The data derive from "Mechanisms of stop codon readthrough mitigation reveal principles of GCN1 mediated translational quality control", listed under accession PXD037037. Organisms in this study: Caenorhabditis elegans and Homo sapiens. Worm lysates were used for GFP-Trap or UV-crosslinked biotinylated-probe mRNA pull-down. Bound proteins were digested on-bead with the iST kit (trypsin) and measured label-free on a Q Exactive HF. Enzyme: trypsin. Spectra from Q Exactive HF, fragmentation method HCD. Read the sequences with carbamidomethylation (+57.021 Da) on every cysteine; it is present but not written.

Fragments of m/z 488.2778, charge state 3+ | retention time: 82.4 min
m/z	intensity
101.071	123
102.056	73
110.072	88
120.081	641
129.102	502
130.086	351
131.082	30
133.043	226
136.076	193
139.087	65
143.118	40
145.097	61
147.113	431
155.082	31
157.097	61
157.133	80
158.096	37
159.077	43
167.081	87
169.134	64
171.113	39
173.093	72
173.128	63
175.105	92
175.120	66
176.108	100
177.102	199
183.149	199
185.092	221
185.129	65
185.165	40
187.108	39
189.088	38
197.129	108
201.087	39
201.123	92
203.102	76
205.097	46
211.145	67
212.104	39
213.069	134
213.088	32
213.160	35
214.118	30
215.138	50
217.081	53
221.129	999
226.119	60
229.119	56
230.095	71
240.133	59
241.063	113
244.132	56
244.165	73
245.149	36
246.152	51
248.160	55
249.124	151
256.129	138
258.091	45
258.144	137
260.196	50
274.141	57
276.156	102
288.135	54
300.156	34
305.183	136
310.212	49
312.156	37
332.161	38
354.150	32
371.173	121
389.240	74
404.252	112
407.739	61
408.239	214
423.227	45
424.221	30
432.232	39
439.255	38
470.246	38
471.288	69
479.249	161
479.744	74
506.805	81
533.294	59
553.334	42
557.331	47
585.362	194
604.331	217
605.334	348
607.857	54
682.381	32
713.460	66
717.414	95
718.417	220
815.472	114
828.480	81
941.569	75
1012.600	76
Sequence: TFTTALDKPVIEK - 99%
PTMs: none | Formula: C67H111N15O21 | Theoretical neutral mass: 1461.8079 Da | Error: +2.5 ppm | Share of listed intensity explained: 43% | Cleavages seen: 10 of 12 | Protein: Aldehyde dehydrogenase (alh-4, A0A486WWU7) | Position in protein: 89-101 | Measured neutral mass: 1461.812 Da | Order not fixed by the main ion series: T1-F2, P9-V10
Peak labels: 102.06 -> E immonium, 120.08 -> F immonium, 129.10 -> y1-H2O, 130.09 -> y1-NH3, 147.11 -> y1, 221.13 -> a2, 249.12 -> b2, 256.13 -> internal-TTA-H2O, 258.14 -> y2-H2O, 274.14 -> internal-TTA, 276.16 -> y2, 300.16 -> internal-ALD, 310.21 -> internal-PVI, 332.16 -> b3-H2O, 389.24 -> y3, 439.26 -> internal-PVIE, 471.29 -> y8++, 479.74 -> b9-NH3++, 506.81 -> y9++, 557.33 -> y10++, 585.36 -> y5, 607.86 -> y11++, 713.46 -> y6, 828.48 -> y7, 941.57 -> y8, 1012.60 -> y9